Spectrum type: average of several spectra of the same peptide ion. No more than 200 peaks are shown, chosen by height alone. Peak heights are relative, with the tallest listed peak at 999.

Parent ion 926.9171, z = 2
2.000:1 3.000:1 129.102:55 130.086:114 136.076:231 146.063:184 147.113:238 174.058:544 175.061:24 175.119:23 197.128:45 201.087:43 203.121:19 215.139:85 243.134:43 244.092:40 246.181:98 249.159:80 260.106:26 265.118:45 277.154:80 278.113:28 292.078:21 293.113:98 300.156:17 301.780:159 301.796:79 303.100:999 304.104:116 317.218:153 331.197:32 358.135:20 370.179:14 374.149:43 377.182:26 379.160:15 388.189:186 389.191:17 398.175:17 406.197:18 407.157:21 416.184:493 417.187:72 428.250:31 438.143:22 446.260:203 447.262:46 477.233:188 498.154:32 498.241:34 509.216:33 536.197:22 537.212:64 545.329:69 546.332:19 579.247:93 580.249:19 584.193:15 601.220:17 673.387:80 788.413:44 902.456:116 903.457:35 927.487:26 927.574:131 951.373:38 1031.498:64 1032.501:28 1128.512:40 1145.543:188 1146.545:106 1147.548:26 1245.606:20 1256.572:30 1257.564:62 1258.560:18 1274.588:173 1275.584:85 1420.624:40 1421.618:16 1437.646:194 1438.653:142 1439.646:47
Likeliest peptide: (ac)-MEIYENENDQVEAVK (0.99)
Modified residues: acetylation on the N-terminus
Theoretical neutral mass: 1851.8197 Da
Explained intensity: 85%
Bonds covered: 14 of 14
From protein: Ancillary SecYEG translocon subunit (yfgM, P76576)
Species: Escherichia coli
Stretches of unproven order: none
Peak identities: b2 (303.10) | b1 (174.06) | b3 (416.18) | y1 (147.11) | immonium Y (136.08) | y4 (446.26) | y12 (1437.65) | y10 (1145.54) | a3 (388.19) | a1 (146.06) | y11 (1274.59) | y3 (317.22) | y12 iso1 (1438.65) | b2 iso1 (304.10) | y8 (902.46) | y1-NH3 (130.09) | y10 iso1 (1146.55) | internal YE (293.11) | y2 (246.18) | b4 (579.25) | internal EI-CO (215.14) | y11 iso1 (1275.58) | internal IY-CO (249.16) | y6 (673.39) | internal IY (277.15) | b3 iso1 (417.19) | y5 (545.33) | y9 (1031.50) | y11-NH3 (1257.56) | y1-H2O (129.10) | y12 iso2 (1439.65) | y4 iso1 (447.26) | internal YE-CO (265.12) | y7 (788.41) | internal EA (201.09) | internal EI (243.13) | internal EN (244.09) | y10-NH3 (1128.51) | y12-NH3 (1420.62) | b7 (951.37) | y8 iso1 (903.46) | y4-H2O (428.25) | y11-H2O (1256.57) | y9 iso1 (1032.50) | y10 iso2 (1147.55) | b1 iso1 (175.06) | internal YENE (536.20) | internal YEN (407.16) | internal NEN (358.14) | b4 iso1 (580.25) | y5 iso1 (546.33) | y11-NH3 iso1 (1258.56) | internal EIY (406.20) | a3 iso1 (389.19) | b3-H2O (398.18) | internal VEA (300.16) | y12-NH3 iso1 (1421.62)

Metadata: Sampled organism(s): Escherichia coli. Tandem mass spectra were obtained by HCD.